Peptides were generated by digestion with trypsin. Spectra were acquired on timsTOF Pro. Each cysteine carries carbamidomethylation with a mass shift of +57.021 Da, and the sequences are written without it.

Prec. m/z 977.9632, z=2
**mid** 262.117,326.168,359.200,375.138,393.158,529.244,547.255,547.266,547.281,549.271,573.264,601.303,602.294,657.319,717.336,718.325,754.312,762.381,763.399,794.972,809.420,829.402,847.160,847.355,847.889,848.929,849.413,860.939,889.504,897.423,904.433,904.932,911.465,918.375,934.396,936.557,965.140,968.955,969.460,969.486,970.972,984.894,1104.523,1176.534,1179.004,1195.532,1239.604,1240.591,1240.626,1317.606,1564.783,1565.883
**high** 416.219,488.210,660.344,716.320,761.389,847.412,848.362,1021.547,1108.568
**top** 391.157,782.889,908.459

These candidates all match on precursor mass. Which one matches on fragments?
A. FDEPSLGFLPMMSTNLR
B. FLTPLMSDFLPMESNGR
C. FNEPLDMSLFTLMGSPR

Answer: C

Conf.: 99%
Assignments: b2 (262.12); internal PLD (326.17); y3 (359.20); b3 (391.16); y4 (416.22); b4 (488.21); y5-H2O (529.24); y5 (547.27); b5 (601.30); internal PLDMSL (657.32); y6 (660.34); b6 (716.32); y7 (761.39); y14^2 (782.89); b7 (847.36); y15^2 (847.41); y16^2 (904.43); y8 (908.46); b8 (934.40); prec-H2O^2 (968.96); prec-NH3^2 (969.46); y9 (1021.55); y10 (1108.57); b10-H2O (1176.53); y11 (1239.60); y14 (1564.78)